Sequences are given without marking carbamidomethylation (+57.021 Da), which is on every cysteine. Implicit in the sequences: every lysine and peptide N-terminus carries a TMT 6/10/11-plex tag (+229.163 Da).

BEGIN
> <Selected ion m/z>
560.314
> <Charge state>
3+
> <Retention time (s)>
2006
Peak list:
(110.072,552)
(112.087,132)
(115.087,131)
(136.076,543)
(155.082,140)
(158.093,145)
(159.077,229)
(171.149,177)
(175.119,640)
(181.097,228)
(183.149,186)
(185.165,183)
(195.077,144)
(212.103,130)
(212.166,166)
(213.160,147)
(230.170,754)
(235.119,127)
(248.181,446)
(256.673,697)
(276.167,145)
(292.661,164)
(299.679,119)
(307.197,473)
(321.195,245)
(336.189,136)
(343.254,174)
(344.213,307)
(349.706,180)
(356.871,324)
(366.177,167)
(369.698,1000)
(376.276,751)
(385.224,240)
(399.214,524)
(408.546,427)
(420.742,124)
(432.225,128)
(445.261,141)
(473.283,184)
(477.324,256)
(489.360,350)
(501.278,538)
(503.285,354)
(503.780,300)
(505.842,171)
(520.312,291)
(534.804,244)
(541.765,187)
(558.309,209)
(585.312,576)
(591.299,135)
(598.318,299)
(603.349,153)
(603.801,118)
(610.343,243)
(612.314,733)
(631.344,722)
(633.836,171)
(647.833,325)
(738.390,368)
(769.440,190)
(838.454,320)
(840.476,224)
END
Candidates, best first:
- LCQPIVEHVQAR | firm
PTMs: only the fixed ones; Elemental formula: C70[13C]4H124N21[15N]O20S; Theoretical neutral mass: 1677.9187 Da; Explained intensity: 23%; Bonds covered: 7 of 11
Ion assignments:
110.072,imm H
112.087,imm R-NH3
158.093,y1-NH3
175.119,y1
230.170,intact tag
343.254,b1
473.283,y4
503.285,b2
603.349,a3
610.343,y5
631.344,b3
838.454,y7

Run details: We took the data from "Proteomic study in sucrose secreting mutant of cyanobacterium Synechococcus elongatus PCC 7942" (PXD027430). Sample source (organism): Synechococcus elongatus PCC 7942 = FACHB-805. Proteomic analysis of a Synechococcus elongatus PCC 7942 strain engineered for inducible sucrose secretion, to see how sucrose export changes the proteome. Samples were TMT-labelled and pooled, so the single run holds several conditions mixed together. Conditions of this sample: strain: PCC 7942. enzyme=trypsin. The mass spectrometer used for acquisition was Q Exactive HF.